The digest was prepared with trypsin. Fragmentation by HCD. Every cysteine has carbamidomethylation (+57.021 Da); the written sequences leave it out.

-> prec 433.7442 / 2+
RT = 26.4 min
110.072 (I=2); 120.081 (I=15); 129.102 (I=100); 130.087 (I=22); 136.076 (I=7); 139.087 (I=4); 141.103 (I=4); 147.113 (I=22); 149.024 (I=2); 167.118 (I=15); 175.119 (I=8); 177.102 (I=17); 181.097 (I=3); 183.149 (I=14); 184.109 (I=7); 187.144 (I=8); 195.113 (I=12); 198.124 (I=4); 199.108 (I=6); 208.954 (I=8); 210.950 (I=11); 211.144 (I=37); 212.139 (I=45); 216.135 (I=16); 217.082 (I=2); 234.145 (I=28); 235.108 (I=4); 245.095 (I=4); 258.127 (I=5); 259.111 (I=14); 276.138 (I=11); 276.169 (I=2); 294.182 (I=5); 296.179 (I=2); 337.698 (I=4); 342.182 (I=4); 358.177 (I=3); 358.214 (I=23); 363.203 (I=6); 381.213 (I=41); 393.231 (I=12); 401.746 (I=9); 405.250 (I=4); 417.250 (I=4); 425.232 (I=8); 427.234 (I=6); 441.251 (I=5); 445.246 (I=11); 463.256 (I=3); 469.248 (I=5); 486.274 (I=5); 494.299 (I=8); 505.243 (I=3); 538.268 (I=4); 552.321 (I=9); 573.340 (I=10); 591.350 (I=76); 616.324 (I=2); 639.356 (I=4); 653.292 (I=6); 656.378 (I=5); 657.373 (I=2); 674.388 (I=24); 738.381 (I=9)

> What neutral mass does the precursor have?
Taking the proton mass 1.00728 off the m/z and then multiplying by 2 gives 865.474 Da.

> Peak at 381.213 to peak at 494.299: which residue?
The residue mass of leucine or isoleucine (L/I) is 113.084, which matches the gap of 113.086.

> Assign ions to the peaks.
- y1-H2O, 129.102
- y5, 591.350
- b2-CH4SO, 212.139
- y3, 381.213
- y2, 234.145
- y6-CH4SO, 674.388
- internal-PLF, 358.214
- y1-NH3, 130.087
- y1, 147.113
- y2-H2O, 216.135
- immonium F, 120.081
- b2-NH3, 259.111
- b2, 276.138
- internal-PLFS, 445.246
- y5-H2O, 573.340
- precursor-CH4SO^2+, 401.746
- y6, 738.381
- y4, 494.299
- precursor-NH3^2+, 425.232
- y3-H2O, 363.203
- b4-NH3, 469.248
- b6-CH4SO, 656.378
- b4, 486.274
- b2-H2O, 258.127
- internal-M[+15.9949]PL, 358.177
- y5^2+, 296.179

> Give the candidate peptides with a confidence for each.
KM[+15.9949]PLFSK
Certainty: very strong

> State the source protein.
Calcium-binding protein 39-like (CAB39L, Q9H9S4), residues 3 to 9.

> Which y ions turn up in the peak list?
y1, y2, y3, y4, y5 and y6.

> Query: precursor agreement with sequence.
The calculated value is m/z 433.7439, and the resulting error is +0.8 ppm.

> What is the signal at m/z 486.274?
It is b4 at m/z 486.274: the first 4 residues (KMPL), charge 1+.